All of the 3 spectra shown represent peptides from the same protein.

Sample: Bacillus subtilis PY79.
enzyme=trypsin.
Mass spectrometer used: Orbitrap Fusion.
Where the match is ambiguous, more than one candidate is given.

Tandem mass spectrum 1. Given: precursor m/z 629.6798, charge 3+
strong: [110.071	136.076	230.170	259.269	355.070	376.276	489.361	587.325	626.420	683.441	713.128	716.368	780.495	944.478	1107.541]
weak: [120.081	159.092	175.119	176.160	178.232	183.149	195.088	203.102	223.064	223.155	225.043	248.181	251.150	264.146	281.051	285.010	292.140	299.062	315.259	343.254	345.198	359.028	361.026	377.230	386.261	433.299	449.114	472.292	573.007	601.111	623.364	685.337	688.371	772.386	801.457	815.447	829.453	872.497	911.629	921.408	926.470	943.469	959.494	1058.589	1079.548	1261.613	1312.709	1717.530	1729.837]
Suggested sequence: (+229.16)-IEDELDYPGHIK(+229.16)
How sure: confident, 99%
What each peak is: 110.071 is immonium H, 136.076 is immonium Y, 195.088 is int GH, 223.155 is int HI-28, 230.170 is whole tag, 251.150 is int HI, 292.140 is int PGH, 315.259 is a1, 343.254 is b1, 376.276 is y1, 489.361 is y2, 587.325 is b3, 626.420 is y3, 683.441 is y4, 688.371 is a4, 716.368 is b4, 780.495 is y5, 801.457 is a5, 829.453 is b5, 926.470 is b6-18, 944.478 is b6, 1058.589 is y7, 1079.548 is a7, 1107.541 is b7, 1261.613 is b9

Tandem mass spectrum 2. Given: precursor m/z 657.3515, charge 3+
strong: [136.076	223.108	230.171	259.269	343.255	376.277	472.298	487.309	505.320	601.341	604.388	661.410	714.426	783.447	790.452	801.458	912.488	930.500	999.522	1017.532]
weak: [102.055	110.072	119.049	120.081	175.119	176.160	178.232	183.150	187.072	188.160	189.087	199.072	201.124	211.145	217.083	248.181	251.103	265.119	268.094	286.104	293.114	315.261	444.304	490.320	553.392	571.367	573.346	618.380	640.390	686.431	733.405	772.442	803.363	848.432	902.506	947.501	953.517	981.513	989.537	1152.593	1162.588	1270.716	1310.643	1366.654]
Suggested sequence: (+229.16)-LEEISESYEGVEK(+229.16)
How sure: confident, 99%
What each peak is: 102.055 is immonium E, 136.076 is immonium Y, 187.072 is int EG, 189.087 is int SE-28, 199.072 is int SE-18, 201.124 is int IS, 217.083 is int SE, 223.108 is int SY-28, 230.171 is whole tag, 251.103 is int SY, 265.119 is int YE-28, 293.114 is int YE, 315.261 is a1, 343.255 is b1, 376.277 is y1, 444.304 is a2, 472.298 is b2, 487.309 is y2-18, 505.320 is y2, 573.346 is a3, 601.341 is b3, 604.388 is y3, 661.410 is y4, 686.431 is a4, 714.426 is b4, 772.442 is y5-18, 783.447 is b5-18, 790.452 is y5, 801.458 is b5, 902.506 is a6, 912.488 is b6-18, 930.500 is b6, 953.517 is y6, 989.537 is a7, 999.522 is b7-18, 1017.532 is b7, 1162.588 is b8-18, 1366.654 is b10

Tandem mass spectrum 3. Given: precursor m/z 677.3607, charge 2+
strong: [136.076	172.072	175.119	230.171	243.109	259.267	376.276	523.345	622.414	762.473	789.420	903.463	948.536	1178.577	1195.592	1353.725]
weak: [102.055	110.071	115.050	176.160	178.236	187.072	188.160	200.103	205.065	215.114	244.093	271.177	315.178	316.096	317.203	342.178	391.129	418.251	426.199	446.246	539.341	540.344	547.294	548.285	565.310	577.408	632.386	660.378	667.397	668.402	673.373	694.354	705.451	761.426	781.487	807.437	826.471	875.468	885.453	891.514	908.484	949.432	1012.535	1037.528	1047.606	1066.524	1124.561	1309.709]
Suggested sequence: (+229.16)-SETLENYIR
How sure: probable, 90%
What each peak is: 102.055 is immonium E, 136.076 is immonium Y, 175.119 is y1, 230.171 is whole tag, 271.177 is y2-17, 317.203 is b1, 418.251 is a2, 446.246 is b2, 547.294 is b3, 548.285 is y4-17, 565.310 is y4, 632.386 is a4, 660.378 is b4, 694.354 is y5, 761.426 is a5, 789.420 is b5, 807.437 is y6, 875.468 is a6, 885.453 is b6-18, 903.463 is b6, 908.484 is y7, 1037.528 is y8, 1066.524 is b7, 1353.725 is parent

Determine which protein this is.
Ribonuclease Y (rny, O31774).

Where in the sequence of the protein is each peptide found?
SETLENYIR (435-443), LEEISESYEGVEK (448-460), IEDELDYPGHIK (495-506).

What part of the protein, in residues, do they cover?
Coverage = 34/520 residues = 7%.